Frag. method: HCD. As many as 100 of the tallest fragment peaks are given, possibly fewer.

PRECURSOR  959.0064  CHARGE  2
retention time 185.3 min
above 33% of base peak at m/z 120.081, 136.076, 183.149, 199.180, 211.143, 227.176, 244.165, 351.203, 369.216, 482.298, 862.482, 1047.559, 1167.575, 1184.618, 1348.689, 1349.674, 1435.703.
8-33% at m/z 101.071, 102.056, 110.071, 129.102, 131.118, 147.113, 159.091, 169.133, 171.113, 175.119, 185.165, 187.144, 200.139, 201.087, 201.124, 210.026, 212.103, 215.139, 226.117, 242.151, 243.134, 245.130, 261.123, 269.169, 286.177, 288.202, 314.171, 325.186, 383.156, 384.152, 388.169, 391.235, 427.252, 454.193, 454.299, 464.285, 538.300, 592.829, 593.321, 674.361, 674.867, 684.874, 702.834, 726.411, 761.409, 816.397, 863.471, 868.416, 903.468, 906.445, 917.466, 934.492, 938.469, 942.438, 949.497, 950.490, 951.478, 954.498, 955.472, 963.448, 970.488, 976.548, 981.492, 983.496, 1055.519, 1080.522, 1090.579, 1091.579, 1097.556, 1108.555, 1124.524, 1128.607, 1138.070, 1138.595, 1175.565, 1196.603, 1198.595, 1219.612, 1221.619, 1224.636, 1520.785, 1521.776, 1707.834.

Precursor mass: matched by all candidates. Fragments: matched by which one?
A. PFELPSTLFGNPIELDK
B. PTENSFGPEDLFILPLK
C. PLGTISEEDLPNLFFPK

C, PLGTISEEDLPNLFFPK. Matched fragment ions of the b and y series: 2 for A, 1 for B and 14 for C.

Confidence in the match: 99%
Peaks accounted for: 147.113 -> y_1, 244.165 -> y_2, 391.235 -> y_3, 538.300 -> y_4, 862.482 -> y_7, 1090.579 -> y_9, 1219.612 -> y_10, 1348.689 -> y_11, 1435.703 -> y_12, 211.143 -> b_2, 369.216 -> b_4, 482.298 -> b_5, 942.438 -> b_9, 1055.519 -> b_10, 129.102 -> y_1-H2O, 351.203 -> b_4-H2O, 464.285 -> b_5-H2O, 183.149 -> a_2, 454.299 -> a_5, 950.490 -> parent-NH3 2+, 325.186 -> int(LPN), 102.056 -> imm(E), 120.081 -> imm(F), 1091.579 -> y_9 iso1